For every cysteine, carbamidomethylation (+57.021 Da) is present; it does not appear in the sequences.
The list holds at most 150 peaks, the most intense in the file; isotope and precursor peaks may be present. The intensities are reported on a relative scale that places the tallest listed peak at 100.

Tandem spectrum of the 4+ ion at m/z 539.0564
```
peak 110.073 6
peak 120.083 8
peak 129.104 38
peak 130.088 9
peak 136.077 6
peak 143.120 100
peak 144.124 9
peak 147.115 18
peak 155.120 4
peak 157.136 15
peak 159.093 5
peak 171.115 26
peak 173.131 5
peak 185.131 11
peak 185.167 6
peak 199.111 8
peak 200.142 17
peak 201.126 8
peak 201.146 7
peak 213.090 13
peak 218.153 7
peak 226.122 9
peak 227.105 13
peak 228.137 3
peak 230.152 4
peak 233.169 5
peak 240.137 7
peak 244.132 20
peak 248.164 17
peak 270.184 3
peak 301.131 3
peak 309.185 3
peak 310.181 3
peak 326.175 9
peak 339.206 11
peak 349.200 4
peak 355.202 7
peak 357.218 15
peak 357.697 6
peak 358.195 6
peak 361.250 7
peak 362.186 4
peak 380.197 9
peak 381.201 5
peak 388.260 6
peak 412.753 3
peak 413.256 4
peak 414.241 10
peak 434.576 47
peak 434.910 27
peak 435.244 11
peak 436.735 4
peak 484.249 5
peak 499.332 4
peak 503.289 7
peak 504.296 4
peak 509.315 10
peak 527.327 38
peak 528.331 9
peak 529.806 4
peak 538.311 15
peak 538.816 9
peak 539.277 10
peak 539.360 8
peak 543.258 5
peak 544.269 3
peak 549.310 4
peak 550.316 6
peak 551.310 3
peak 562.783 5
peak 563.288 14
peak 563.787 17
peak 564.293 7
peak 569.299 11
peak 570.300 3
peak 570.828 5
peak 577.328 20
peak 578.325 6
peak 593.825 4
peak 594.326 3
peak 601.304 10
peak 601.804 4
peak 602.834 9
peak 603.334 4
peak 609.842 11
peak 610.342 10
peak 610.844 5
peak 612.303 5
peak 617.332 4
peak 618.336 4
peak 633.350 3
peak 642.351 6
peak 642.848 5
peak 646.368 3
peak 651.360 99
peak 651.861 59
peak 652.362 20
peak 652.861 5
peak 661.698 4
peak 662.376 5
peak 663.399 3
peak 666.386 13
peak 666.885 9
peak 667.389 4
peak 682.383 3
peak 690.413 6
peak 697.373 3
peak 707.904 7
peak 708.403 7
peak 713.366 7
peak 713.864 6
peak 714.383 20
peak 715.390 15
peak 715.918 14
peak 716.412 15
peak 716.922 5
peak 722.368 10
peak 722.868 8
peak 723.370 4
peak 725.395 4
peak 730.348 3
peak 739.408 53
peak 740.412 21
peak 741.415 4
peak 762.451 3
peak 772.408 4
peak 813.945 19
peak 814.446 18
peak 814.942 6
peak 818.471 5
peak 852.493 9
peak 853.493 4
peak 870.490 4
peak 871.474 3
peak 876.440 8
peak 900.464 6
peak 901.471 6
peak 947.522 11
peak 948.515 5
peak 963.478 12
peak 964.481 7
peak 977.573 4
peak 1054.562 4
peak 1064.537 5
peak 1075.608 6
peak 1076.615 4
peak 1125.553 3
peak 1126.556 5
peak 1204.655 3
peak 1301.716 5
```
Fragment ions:
m/z 129.104: y(1)-H2O
m/z 130.088: y(1)-NH3
m/z 143.120: a(2)
m/z 144.124: a(2) isotope
m/z 147.115: y(1)
m/z 171.115: b(2)
m/z 173.131: int(IS-CO)
m/z 199.111: b(4)-NH3²⁺
m/z 201.126: int(IS)
m/z 213.090: int(PD)
m/z 227.105: int(PE)
m/z 230.152: y(2)-H2O
m/z 244.132: int(DK)
m/z 248.164: y(2)
m/z 326.175: int(LPD)
m/z 355.202: int(PEK)
m/z 357.218: int(IDK)
m/z 361.250: y(3)
m/z 414.241: b(4)
m/z 434.576: y(11)³⁺
m/z 434.910: y(11)³⁺ isotope
m/z 435.244: y(11)³⁺ 2nd isotope
m/z 484.249: int(PEKE)
m/z 499.332: a(5)
m/z 509.315: b(5)-H2O
m/z 527.327: b(5)
m/z 528.331: b(5) isotope
m/z 577.328: y(5)
m/z 593.825: y(10)-H2O²⁺
m/z 594.326: y(10)-H2O²⁺ isotope
m/z 602.834: y(10)²⁺
m/z 603.334: y(10)²⁺ isotope
m/z 612.303: int(PEKEQ)
m/z 642.351: y(11)-H2O²⁺
m/z 642.848: y(11)-H2O²⁺ isotope
m/z 651.360: y(11)²⁺
m/z 651.861: y(11)²⁺ isotope
m/z 652.362: y(11)²⁺ 2nd isotope
m/z 652.861: y(11)²⁺ 3rd isotope
m/z 661.698: y(17)³⁺
m/z 690.413: y(6)
m/z 707.904: y(12)²⁺
m/z 708.403: y(12)²⁺ isotope
m/z 725.395: int(PEKEQI)
m/z 739.408: b(7)
m/z 740.412: b(7) isotope
m/z 741.415: b(7) 2nd isotope
m/z 813.945: y(14)²⁺
m/z 814.446: y(14)²⁺ isotope
m/z 814.942: y(14)²⁺ 2nd isotope
m/z 818.471: y(7)
m/z 852.493: b(8)
m/z 853.493: b(8) isotope
m/z 870.490: y(15)²⁺
m/z 947.522: y(8)
m/z 1075.608: y(9)
m/z 1076.615: y(9) isotope
m/z 1204.655: y(10)
m/z 1301.716: y(11)
Top candidate: GIDKLPDIPEKEQISEITK (firm, 99%)
PTMs: none | Elemental formula: C95H161N23O33 | Precursor mass error: +15.7 ppm | Explained intensity: 60% | Bonds covered: 14 of 18 | Residues the ladder does not order: G1-I2, D3-K4, P6-D7, S15-E16

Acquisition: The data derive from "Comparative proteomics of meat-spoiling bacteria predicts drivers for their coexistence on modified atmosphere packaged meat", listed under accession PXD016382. Experimental condition: material: bacterial cells; medium: meat simulation medium; time: exponential growth phase. Digestion: trypsin. These are HCD spectra acquired on Q Exactive HF-X.